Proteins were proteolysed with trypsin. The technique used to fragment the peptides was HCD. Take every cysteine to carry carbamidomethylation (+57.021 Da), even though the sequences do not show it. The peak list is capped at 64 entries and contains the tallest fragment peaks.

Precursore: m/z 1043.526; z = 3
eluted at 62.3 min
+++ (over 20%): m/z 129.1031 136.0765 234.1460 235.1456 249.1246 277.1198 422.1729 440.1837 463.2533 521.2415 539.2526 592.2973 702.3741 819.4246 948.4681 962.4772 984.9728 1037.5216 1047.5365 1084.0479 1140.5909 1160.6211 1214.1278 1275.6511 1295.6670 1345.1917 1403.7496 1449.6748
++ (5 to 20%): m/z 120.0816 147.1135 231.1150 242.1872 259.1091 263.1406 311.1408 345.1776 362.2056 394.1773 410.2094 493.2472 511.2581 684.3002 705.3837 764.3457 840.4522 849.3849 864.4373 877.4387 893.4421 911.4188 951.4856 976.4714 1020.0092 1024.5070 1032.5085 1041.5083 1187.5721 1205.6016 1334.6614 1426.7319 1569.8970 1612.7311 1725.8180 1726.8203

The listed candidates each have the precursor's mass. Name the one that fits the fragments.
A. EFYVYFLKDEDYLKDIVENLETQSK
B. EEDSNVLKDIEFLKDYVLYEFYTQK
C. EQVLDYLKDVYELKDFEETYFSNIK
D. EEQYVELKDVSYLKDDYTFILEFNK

The peptide is EFYVYFLKDEDYLKDIVENLETQSK (A).

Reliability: 99%
Interpreted peaks: 120.08 [F immonium]; 129.10 [y1-H2O]; 136.08 [Y immonium]; 147.11 [y1]; 234.15 [y2]; 235.15 [internal YV-CO]; 242.19 [internal LK]; 249.12 [a2]; 259.11 [b2-H2O]; 263.14 [internal YV]; 277.12 [b2]; 311.14 [internal FY]; 345.18 [y3-NH3]; 362.21 [y3]; 410.21 [internal FYV]; 422.17 [b3-H2O]; 440.18 [b3]; 463.25 [y4]; 511.26 [a4]; 521.24 [b4-H2O]; 539.25 [b4]; 592.30 [y5]; 684.30 [b5-H2O]; 702.37 [y12 2+]; 705.38 [y6]; 819.42 [y7]; 840.45 [y14 2+]; 849.38 [b6]; 948.47 [y8]; 951.49 [y23 3+]; 962.48 [b7]; 984.97 [b15 2+]; 1020.01 [y17 2+]; 1032.51 [b16-H2O 2+]; 1037.52 [prec-H2O 3+]; 1041.51 [b16 2+]; 1047.54 [y9]; 1084.05 [y18 2+]; 1140.59 [y19 2+]; 1160.62 [y10]; 1205.60 [b9]; 1214.13 [y20 2+]; 1275.65 [y11]; 1295.67 [y21 2+]; 1345.19 [y22 2+]; 1403.75 [y12]; 1426.73 [y23 2+]; 1449.67 [b11]; 1612.73 [b12]; 1725.82 [b13]; 1726.82 [b13 isotope]